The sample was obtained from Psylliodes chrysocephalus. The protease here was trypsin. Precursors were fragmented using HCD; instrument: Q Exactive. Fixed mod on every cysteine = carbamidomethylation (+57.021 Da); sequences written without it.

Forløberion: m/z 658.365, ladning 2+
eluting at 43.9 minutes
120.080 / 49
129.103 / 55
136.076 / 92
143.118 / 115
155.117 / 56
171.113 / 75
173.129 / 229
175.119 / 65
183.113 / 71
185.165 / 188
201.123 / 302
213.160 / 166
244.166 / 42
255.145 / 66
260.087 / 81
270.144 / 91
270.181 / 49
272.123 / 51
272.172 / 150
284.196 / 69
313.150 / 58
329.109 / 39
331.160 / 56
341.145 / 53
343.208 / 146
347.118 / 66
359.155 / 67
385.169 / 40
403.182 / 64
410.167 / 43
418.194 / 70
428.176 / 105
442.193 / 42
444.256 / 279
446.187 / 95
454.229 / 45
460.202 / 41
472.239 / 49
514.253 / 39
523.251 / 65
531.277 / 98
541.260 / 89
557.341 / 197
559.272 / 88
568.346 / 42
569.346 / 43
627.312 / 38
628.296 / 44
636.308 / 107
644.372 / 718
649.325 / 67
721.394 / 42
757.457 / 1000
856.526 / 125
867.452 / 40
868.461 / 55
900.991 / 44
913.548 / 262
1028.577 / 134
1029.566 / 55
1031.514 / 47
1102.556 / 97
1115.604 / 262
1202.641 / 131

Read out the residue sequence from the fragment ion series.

The neutral mass of the precursor (m/z 658.365, 2+) is 1314.715 Da.

y series, C-terminal residue first, counted from water plus a proton (19.018):
y1 175.119: +156.101 = R
y2 272.172: +97.053 = P
y3 343.208: +71.036 = A
y4 444.256: +101.048 = T
y5 557.341: +113.085 = L/I
y6 644.372: +87.031 = S
y7 757.457: +113.085 = L/I
y8 856.526: +99.069 = V
y9 913.548: +57.022 = G
y10 1028.577: +115.029 = D
y11 1115.604: +87.027 = S
y12 1202.641: +87.037 = S
The whole peptide (MH+) lies 113.08 above the last y ion, matching L/I

The b ladder begins at 1.007 (a proton) and is read from the N-terminus:
b2 201.123: +200.116 = a gap consistent with L/I + S, or T + V
b4 403.182: +202.059 = a gap consistent with A + M, or D + S
b5 460.202: +57.020 = G
b6 559.272: +99.070 = V

Match = LSSDGVLSITAPR, mass (calc.) = 1314.714 Da. Caveat: nothing in these steps tells L from I.

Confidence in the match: 0.99
Annotated peaks: 173.129 [a2], 175.119 [y1], 183.113 [b2-H2O], 185.165 [internal-VL-CO], 201.123 [b2], 213.160 [internal-VL], 255.145 [y2-NH3], 260.087 [internal-SDG], 270.144 [b3-H2O], 270.181 [internal-GVL], 272.123 [internal-DGV], 272.172 [y2], 343.208 [y3], 347.118 [internal-SSDG], 359.155 [internal-SDGV], 385.169 [b4-H2O], 403.182 [b4], 442.193 [b5-H2O], 444.256 [y4], 460.202 [b5], 531.277 [a6], 541.260 [b6-H2O], 557.341 [y5], 559.272 [b6], 644.372 [y6], 757.457 [y7], 856.526 [y8], 913.548 [y9], 1028.577 [y10], 1115.604 [y11], 1202.641 [y12]